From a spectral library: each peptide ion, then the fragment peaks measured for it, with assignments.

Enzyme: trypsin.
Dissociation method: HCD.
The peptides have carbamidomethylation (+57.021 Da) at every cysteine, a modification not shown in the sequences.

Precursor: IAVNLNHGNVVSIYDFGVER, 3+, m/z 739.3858
[157.134, 0.21] <a2>,
[171.113, 0.06] <int. AV>,
[173.129, 0.13] <int. SI-CO>,
[175.119, 0.17] <y1>,
[185.129, 0.32] <b2>,
[201.123, 0.11] <int. SI>,
[229.118, 0.06] <int. VE>,
[239.176, 0.06],
[261.159, 0.05],
[263.139, 0.09],
[279.099, 0.06] <int. YD>,
[284.196, 0.10] <b3>,
[287.134, 0.05] <y2-NH3>,
[304.162, 0.07] <y2>,
[359.193, 0.14],
[460.250, 0.22] <y4>,
[467.249, 0.20] <b9²⁺>,
[494.273, 0.03],
[502.786, 0.14],
[504.320, 0.06],
[516.780, 0.12] <b10²⁺>,
[560.762, 0.14],
[600.829, 0.05] <b12-H2O²⁺>,
[601.328, 0.06] <b12-H2O²⁺ 13C>,
[607.320, 0.83] <y5>,
[618.296, 0.05],
[625.802, 0.05],
[650.302, 0.08],
[666.804, 0.23],
[675.807, 0.21],
[721.370, 0.05],
[722.346, 0.53] <y6>,
[730.851, 0.17],
[749.366, 0.18],
[796.902, 0.05] <b15-NH3²⁺>,
[819.444, 0.05] <b8>,
[820.418, 0.10],
[831.401, 0.03],
[848.443, 0.11],
[853.426, 0.05] <y15²⁺>,
[885.410, 0.85] <y7>,
[888.452, 0.12],
[905.503, 0.06],
[916.467, 0.06] <b9-NH3>,
[917.461, 0.08],
[919.475, 0.08],
[933.489, 0.33] <b9>,
[967.498, 0.08],
[998.493, 0.27] <y8>,
[1004.555, 0.06],
[1008.495, 0.03],
[1016.533, 0.15],
[1017.016, 0.10],
[1022.514, 0.05],
[1032.558, 0.38] <b10>,
[1035.535, 0.03],
[1052.534, 0.09],
[1085.525, 1.00] <y9>,
[1120.516, 0.14],
[1131.624, 0.11] <b11>,
[1184.599, 0.23] <y10>,
[1200.645, 0.17] <b12-H2O>,
[1218.656, 0.09] <b12>,
[1454.714, 0.09] <y13>
Probability correct: 0.99

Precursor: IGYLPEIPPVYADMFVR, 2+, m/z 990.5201
[170.424, 0.02],
[170.520, 0.01],
[170.535, 0.02],
[171.112, 0.02] <b2>,
[175.119, 0.02] <y1>,
[183.149, 0.02] <int. LP-CO>,
[199.108, 0.04] <int. PE-CO>,
[211.144, 0.03] <int. LP>,
[221.092, 0.01] <int. GY>,
[227.103, 0.25] <int. PE>,
[234.048, 0.02],
[239.175, 0.01],
[244.129, 0.02],
[249.160, 0.03],
[289.155, 0.05],
[294.180, 0.02] <int. PPV>,
[306.181, 0.02] <a3>,
[312.191, 0.03],
[333.115, 0.04],
[334.136, 0.01],
[334.176, 0.37] <b3>,
[340.187, 0.19] <int. LPE>,
[402.239, 0.04],
[403.236, 0.02],
[419.266, 0.10] <a4>,
[425.275, 0.04],
[431.230, 0.02] <int. GYLP>,
[447.259, 0.04] <b4>,
[453.270, 0.05] <int. LPEI>,
[510.291, 0.02],
[515.327, 0.01],
[516.318, 0.01],
[549.779, 0.01],
[552.297, 0.15] <y4>,
[560.271, 0.03],
[561.227, 0.02],
[597.802, 0.22] <y10²⁺>,
[643.309, 0.02] <int. PPVYAD>,
[645.362, 0.06] <a6>,
[667.324, 0.01] <y5>,
[673.354, 0.11] <b6>,
[684.405, 0.02],
[738.360, 0.02] <y6>,
[758.439, 0.04],
[786.435, 0.03] <b7>,
[894.542, 0.02],
[901.430, 0.05] <y7>,
[921.428, 0.02],
[1001.490, 0.02],
[1020.490, 0.02],
[1097.542, 0.10] <y9>,
[1145.553, 0.01],
[1176.569, 0.02],
[1177.572, 0.04] <y10-NH3>,
[1178.580, 0.05] <y10-NH3 13C>,
[1194.598, 1.00] <y10>,
[1197.590, 0.04],
[1307.683, 0.07] <y11>,
[1309.694, 0.02],
[1419.693, 0.02] <y12-NH3>,
[1436.721, 0.03] <y12>,
[1515.777, 0.02] <y13-H2O>,
[1533.778, 0.53] <y13>,
[1534.383, 0.01]
Probability correct: 0.99

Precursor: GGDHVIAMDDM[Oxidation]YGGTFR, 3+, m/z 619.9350
[147.112, 0.10],
[173.128, 0.03],
[175.089, 0.04],
[175.119, 0.12] <y1>,
[185.164, 0.04],
[187.144, 0.03],
[199.180, 0.05],
[201.123, 0.09],
[209.139, 0.14],
[212.103, 0.04],
[227.102, 0.04],
[237.134, 0.14],
[283.111, 0.03],
[300.155, 0.03],
[322.187, 0.03] <y2>,
[339.140, 0.15] <a4>,
[353.188, 0.05],
[367.136, 0.18] <b4>,
[378.097, 0.03] <int. DDM[Oxidation]>,
[392.193, 0.03],
[438.208, 0.21] <a5>,
[466.204, 0.38] <b5>,
[480.259, 0.19] <y4>,
[482.712, 0.03],
[506.217, 0.04] <b10²⁺>,
[513.210, 0.03],
[520.254, 0.03] <y5-NH3>,
[532.781, 0.13],
[537.277, 1.00] <y5>,
[551.294, 0.04] <a6>,
[567.256, 0.04],
[579.286, 0.35] <b6>,
[585.357, 0.24],
[593.273, 0.04],
[598.605, 0.05] <precursor-CH4SO³⁺>,
[598.935, 0.15],
[622.319, 0.05],
[650.325, 0.30] <b7>,
[665.807, 0.03],
[667.320, 0.04],
[683.317, 0.27] <y6-NH3>,
[700.342, 0.68] <y6>,
[704.411, 0.04],
[710.330, 0.04],
[751.347, 0.04],
[766.353, 0.09],
[781.366, 0.11] <b8>,
[783.372, 0.08],
[796.407, 0.14],
[807.896, 0.04],
[819.383, 0.03],
[827.469, 0.04],
[896.394, 0.07] <b9>,
[898.407, 0.10] <y8-CH4SO>,
[918.454, 0.03],
[967.497, 0.04],
[982.440, 0.04],
[1011.416, 0.31] <b10>,
[1013.433, 0.14] <y9-CH4SO>,
[1064.560, 0.24],
[1065.549, 0.05],
[1158.456, 0.04] <b11>,
[1215.516, 0.04] <y11-CH4SO>,
[1780.782, 0.03]
Probability correct: 0.99